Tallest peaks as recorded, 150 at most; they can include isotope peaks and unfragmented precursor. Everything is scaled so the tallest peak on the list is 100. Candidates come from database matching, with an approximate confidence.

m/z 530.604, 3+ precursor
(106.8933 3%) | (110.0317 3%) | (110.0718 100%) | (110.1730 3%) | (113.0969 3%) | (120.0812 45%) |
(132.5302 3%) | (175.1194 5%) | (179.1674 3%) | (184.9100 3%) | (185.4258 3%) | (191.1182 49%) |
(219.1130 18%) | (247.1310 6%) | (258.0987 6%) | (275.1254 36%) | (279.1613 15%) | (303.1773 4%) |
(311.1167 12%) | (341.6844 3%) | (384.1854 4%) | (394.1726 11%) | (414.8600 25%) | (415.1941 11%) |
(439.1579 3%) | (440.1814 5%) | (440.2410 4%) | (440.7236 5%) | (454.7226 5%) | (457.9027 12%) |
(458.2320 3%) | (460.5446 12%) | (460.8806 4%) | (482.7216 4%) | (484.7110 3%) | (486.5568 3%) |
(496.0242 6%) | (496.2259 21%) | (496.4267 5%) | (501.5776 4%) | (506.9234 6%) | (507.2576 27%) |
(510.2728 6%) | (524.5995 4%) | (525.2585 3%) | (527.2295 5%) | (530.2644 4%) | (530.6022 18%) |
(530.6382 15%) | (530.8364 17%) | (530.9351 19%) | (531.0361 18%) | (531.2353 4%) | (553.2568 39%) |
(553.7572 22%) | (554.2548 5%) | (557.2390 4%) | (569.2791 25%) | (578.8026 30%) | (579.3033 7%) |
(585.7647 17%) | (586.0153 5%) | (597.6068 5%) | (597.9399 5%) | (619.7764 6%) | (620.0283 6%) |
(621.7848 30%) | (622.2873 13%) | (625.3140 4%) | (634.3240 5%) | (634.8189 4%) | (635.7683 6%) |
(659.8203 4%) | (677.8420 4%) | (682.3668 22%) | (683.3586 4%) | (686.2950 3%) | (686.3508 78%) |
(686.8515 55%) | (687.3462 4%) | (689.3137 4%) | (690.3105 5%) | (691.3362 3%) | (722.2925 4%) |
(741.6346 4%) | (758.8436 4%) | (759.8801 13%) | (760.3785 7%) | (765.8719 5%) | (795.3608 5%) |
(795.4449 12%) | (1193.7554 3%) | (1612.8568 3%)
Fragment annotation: imm H = 110.0718, y11++ = 686.3508, y11++ 13C = 686.8515, a2 = 191.1182, imm F = 120.0812, b5-H2O = 553.2568, y9++ = 578.8026, y4 = 569.2791, y5 = 682.3668, precursor+++ 13C = 530.9351, precursor+++ = 530.6022, b2 = 219.1130, y12++ = 759.8801, y6 = 795.4449, y11+++ = 457.9027, y12++ 13C = 760.3785, y9++ 13C = 579.3033, y12+++ = 506.9234, y8++ = 510.2728, b5-H2O 13C = 554.2548, b8++ = 454.7226, b7 = 795.3608, y1 = 175.1194, y10-NH3++ = 634.3240, y3 = 440.2410, y11-NH3++ = 677.8420, y2 = 303.1773, precursor-H2O+++ = 524.5995, y5++ = 341.6844
Best match: AFSQHSHLIEHQR
Confidence: 99%
Share of listed intensity explained: 55%
Backbone bonds with an ion: 10 of 12
From protein: Zinc finger and SCAN domain-containing protein 12 (ZSCAN12, O43309)
Position in protein: 282-294
Taxon: Homo sapiens
Order not fixed by the main ion series: S3-Q4, S6-H7

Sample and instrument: organism=Homo sapiens. Experimental condition: strain: U2OS; material: cells; method: Q Exactive HF; fraction: F4. The digesting enzyme was trypsin. The method of fragmentation was HCD.